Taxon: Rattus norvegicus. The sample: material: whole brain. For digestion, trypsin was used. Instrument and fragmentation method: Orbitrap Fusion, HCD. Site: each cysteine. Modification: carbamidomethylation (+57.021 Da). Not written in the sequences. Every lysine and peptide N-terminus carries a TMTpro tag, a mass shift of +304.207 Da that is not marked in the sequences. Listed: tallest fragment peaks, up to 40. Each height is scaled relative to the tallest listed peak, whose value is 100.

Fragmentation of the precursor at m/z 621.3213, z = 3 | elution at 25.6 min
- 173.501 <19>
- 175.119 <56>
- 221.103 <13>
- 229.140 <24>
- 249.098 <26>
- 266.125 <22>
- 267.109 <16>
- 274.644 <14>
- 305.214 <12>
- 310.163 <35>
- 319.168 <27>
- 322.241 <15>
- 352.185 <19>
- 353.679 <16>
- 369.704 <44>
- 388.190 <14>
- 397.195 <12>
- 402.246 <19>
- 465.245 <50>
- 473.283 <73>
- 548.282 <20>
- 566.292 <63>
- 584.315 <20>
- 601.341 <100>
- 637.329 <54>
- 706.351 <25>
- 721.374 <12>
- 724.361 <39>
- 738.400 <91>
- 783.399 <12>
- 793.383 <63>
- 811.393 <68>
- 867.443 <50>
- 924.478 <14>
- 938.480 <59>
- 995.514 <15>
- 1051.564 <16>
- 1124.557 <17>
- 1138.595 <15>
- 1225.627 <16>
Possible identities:
1) CTASSLAEHQANLR	near certain
Calculated monoisotopic mass: 1860.9437 Da | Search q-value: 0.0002 | Order not shown by the fragments: N12-L13
Ion assignments: 175.119: y(1) +R; 402.246: y(3) +NL; 473.283: y(4) +A; 601.341: y(5) +Q; 738.400: y(6) +H; 369.704: y(6)^2; 867.443: y(7) +E; 938.480: y(8) +A; 1051.564: y(9) +L; 1138.595: y(10) +S; 1225.627: y(11) +S; 465.245: b(1) +C; 566.292: b(2) +T; 637.329: b(3) +A; 724.361: b(4) +S; 811.393: b(5) +S; 924.478: b(6) +L; 995.514: b(7) +A; 1124.557: b(8) +E; 584.315: y(5)-NH3; 721.374: y(6)-NH3; 548.282: b(2)-H2O; 706.351: b(4)-H2O; 793.383: b(5)-H2O; 783.399: a(5); 249.098: int. EH-H2O; 266.125: int. HQ; 267.109: int. EH; 305.214: whole tag